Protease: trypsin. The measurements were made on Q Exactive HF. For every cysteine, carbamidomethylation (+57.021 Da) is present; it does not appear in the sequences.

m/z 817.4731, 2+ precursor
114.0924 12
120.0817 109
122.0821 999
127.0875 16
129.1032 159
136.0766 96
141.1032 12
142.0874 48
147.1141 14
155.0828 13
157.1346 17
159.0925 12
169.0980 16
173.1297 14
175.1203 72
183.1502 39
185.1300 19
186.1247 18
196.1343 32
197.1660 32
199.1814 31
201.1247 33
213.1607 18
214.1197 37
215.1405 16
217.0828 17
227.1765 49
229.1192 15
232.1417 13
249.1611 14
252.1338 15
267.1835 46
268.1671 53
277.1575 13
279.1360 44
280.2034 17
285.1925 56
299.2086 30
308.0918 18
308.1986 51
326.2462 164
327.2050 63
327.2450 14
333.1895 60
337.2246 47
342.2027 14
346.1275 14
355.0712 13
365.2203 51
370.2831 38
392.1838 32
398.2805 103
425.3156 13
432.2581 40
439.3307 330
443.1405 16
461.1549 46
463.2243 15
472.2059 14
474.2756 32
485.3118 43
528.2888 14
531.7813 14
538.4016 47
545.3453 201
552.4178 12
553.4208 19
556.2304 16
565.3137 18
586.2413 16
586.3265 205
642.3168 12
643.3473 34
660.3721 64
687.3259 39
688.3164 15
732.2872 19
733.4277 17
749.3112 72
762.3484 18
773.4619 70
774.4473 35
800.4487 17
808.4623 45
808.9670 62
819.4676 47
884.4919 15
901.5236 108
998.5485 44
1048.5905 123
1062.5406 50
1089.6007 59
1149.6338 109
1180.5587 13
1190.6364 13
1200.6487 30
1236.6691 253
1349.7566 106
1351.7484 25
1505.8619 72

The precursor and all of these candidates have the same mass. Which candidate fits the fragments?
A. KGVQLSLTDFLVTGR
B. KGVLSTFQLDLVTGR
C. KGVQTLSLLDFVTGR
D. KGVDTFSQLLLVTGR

B (KGVLSTFQLDLVTGR).

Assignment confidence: 0.99
Labelled peaks: 120.08 imm(F); 169.10 b_2-NH3; 175.12 y_1; 186.12 b_2; 232.14 y_2; 267.18 b_3-H2O; 268.17 b_3-NH3; 285.19 b_3; 333.19 y_3; 342.20 int(LDL); 370.28 a_4; 398.28 b_4; 432.26 y_4; 485.31 b_5; 545.35 y_5; 643.35 y_6-NH3; 660.37 y_6; 733.43 b_7; 773.46 y_7; 808.46 p-H2O++; 808.97 p-NH3++; 884.49 y_8-NH3; 901.52 y_8; 1048.59 y_9; 1089.60 b_10; 1149.63 y_10; 1236.67 y_11; 1349.76 y_12; 1505.86 y_14